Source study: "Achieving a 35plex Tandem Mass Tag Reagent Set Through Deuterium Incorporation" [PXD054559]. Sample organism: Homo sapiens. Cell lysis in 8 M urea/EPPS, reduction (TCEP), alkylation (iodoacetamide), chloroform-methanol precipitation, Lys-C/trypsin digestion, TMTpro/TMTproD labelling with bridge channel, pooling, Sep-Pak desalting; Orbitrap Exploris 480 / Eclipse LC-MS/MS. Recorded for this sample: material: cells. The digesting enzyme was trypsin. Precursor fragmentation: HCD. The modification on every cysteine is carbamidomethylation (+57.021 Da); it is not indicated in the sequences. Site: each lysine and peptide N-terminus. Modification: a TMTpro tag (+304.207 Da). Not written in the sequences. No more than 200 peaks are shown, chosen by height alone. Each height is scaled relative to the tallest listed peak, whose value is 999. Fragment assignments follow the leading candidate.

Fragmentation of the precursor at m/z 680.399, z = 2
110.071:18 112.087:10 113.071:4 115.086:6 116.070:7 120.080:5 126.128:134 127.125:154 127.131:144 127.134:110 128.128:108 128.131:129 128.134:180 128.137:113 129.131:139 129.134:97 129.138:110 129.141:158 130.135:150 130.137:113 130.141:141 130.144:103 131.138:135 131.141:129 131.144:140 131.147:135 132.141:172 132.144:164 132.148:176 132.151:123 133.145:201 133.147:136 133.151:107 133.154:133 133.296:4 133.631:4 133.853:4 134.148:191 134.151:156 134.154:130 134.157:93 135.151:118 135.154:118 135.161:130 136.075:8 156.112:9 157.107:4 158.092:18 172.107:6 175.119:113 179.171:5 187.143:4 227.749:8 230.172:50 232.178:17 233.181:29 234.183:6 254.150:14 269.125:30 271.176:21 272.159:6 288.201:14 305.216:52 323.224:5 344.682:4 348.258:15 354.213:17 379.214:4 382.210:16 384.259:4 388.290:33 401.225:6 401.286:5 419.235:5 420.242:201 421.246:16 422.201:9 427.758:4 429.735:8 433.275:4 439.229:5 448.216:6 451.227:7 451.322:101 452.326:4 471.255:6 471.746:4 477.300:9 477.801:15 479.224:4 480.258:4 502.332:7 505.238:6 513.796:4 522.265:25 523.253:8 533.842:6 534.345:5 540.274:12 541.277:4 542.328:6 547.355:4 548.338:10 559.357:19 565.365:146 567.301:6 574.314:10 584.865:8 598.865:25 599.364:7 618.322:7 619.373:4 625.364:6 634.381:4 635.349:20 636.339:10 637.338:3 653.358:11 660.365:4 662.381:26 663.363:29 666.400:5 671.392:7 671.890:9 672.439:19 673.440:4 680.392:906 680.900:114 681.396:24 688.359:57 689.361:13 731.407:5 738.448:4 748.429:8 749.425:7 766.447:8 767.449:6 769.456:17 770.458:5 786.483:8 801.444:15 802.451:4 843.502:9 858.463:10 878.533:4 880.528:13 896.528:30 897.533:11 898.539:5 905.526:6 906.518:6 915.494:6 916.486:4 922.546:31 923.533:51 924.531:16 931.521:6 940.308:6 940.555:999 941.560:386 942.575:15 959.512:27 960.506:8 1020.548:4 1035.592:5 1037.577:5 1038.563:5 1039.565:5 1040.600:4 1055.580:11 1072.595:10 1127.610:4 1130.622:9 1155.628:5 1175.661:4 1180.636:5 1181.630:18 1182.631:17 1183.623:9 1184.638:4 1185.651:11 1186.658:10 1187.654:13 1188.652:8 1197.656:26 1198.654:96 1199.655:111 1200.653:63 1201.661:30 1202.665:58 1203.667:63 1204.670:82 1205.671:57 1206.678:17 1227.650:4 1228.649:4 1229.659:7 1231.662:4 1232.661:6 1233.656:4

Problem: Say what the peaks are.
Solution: y1 +R at 175.119 | y2 +L at 288.201 | y3 +I at 401.286 | y4 +T at 502.332 | y5 +G at 559.357 | y6 +L at 672.439 | y7 +N at 786.483 | y8 +G at 843.502 | y9 +P at 940.555 | b1 +D at 420.242 | b3 +PG at 574.314 | b4 +N at 688.359 | b5 +L at 801.444 | b6 +G at 858.463 | b7 +T at 959.512 | b8 +I at 1072.595 | y1-H2O at 157.107 | y1-NH3 at 158.092 | y2-NH3 at 271.176 | y3-NH3 at 384.259 | y5-NH3 at 542.328 | y7-NH3 at 769.456 | y9-H2O at 922.546 | y9-NH3 at 923.533 | a4 at 660.365 | a7 at 931.521 | p-H2O²⁺ at 671.392 | p-NH3²⁺ at 671.890 | int(LGT-H2O) at 254.150 | int(PGN) at 269.125 | int(LGT) at 272.159 | int(PGNL) at 382.210 | int(PGNLG) at 439.229 | int(PGNLGT) at 540.274 | imm(R-NH3) at 112.087 | intact tag at 305.216 | reporter ion at 126.128 | reporter ion at 127.125 | reporter ion at 127.131 | reporter ion at 127.134 | reporter ion at 128.128 | reporter ion at 128.131 | reporter ion at 128.134 | reporter ion at 128.137 | reporter ion at 129.131 | reporter ion at 129.134 | reporter ion at 129.138 | reporter ion at 129.141 | reporter ion at 130.135 | reporter ion at 130.137 | reporter ion at 130.141 | reporter ion at 130.144 | reporter ion at 131.138 | reporter ion at 131.141 | reporter ion at 131.144 | reporter ion at 131.147 | reporter ion at 132.141 | reporter ion at 132.144 | reporter ion at 132.148 | reporter ion at 132.151 | reporter ion at 133.145 | reporter ion at 133.147 | reporter ion at 133.151 | reporter ion at 133.154 | reporter ion at 134.148 | reporter ion at 134.151 | reporter ion at 134.154 | reporter ion at 134.157 | reporter ion at 135.151 | reporter ion at 135.154 | reporter ion at 135.161 | b1+i at 421.246 | int(PGNLGT)+i at 541.277 | y6+i at 673.440 | b4+i at 689.361 | y7-NH3+i at 770.458 | b5+i at 802.451 | y9-NH3+i at 924.531 | y9+i at 941.560

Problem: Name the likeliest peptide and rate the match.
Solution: DPGNLGTILR (near certain, 99%)

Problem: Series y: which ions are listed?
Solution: y1, y2, y3, y4, y5, y6, y7, y8 and y9.

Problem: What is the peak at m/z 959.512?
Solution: You are looking at b7 at m/z 959.512, which corresponds to the first 7 residues (DPGNLGT), charge 1+.